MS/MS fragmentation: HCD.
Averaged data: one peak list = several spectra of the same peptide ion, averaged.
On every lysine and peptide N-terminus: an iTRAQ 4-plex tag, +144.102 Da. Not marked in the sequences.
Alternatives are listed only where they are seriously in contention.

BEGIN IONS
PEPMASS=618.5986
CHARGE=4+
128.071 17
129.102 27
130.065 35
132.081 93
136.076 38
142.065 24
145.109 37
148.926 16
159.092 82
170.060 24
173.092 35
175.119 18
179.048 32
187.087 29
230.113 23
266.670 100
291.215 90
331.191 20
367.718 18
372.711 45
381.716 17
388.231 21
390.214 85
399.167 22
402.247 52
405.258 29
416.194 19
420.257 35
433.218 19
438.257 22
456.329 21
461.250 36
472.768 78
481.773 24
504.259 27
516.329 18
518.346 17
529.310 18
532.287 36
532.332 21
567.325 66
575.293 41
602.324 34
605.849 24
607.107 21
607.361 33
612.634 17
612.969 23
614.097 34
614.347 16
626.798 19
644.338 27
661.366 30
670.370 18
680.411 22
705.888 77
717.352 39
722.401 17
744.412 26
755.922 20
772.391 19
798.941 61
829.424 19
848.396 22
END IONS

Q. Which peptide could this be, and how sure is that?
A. KDETLSVAEKEEIFEK
ID confidence: high, 99%

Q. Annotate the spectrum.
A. 291.22 is y1; 420.26 is y2; 567.33 is y3; 680.41 is y4; 605.85 is y7++; 670.37 is y8++; 705.89 is y9++; 798.94 is y11++; 532.33 is b2; 266.67 is b2++; 331.19 is b3++; 381.72 is b4++; 438.26 is b5++; 481.77 is b6++; 402.25 is y2-H2O; 744.41 is b4-H2O; 372.71 is b4-H2O++; 472.77 is b6-H2O++; 614.10 is precursor-H2O++++; 614.35 is precursor-NH3++++; 602.32 is int. AEKE; 145.11 is cleaved tag

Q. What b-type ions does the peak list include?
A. b2, b3, b4, b5 and b6.

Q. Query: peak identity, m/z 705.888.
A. Identity of m/z 705.888: y9++ - the last 9 residues (AEKEEIFEK), charge 2+.

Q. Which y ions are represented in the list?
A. y1, y2, y3, y4, y7, y8, y9 and y11.